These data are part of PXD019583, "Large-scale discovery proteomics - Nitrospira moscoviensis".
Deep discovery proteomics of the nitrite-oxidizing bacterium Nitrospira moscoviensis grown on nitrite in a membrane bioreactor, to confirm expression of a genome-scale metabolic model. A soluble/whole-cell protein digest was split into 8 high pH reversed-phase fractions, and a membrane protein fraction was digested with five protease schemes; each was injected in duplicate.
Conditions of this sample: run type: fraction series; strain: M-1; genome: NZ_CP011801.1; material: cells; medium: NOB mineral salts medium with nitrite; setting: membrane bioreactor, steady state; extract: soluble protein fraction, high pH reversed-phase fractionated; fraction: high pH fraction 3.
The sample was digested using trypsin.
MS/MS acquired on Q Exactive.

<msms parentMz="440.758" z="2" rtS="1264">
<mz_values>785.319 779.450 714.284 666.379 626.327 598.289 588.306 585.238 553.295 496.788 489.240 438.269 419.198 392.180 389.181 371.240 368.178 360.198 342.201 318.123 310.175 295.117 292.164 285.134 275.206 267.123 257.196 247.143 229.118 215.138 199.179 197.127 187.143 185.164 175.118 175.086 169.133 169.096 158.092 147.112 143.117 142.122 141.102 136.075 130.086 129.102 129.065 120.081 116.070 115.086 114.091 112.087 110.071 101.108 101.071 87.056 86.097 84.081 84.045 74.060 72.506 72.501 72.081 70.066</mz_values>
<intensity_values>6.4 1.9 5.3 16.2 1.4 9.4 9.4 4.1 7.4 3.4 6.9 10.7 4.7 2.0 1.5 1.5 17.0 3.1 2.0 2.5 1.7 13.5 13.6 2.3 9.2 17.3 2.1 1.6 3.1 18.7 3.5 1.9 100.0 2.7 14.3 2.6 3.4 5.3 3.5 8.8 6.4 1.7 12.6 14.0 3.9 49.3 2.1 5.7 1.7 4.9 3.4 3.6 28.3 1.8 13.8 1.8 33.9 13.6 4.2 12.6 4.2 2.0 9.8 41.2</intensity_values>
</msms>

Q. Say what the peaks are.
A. 187.143 [a2], 129.102 [y1-H2O], 86.097 [immonium L/I], 215.138 [b2], 666.379 [y5], 136.075 [immonium Y], 84.081 [immonium K-NH3], 74.060 [a1], 438.269 [y3], 275.206 [y2], 147.112 [y1], 553.295 [y4], 130.086 [y1-NH3], 257.196 [y2-H2O], 392.180 [internal LDY], 342.201 [internal LLD], 197.127 [b2-H2O], 101.108 [immonium K]

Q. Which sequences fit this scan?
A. {"TLLDYKK": "99%"}

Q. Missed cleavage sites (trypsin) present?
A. The chain stayed uncut after K6, which makes 1.

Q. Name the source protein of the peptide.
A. Iron-sulfur cluster carrier protein (NITMOv2_0339, A0A0K2G844), residues 296 to 302.

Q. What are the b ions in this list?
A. b2.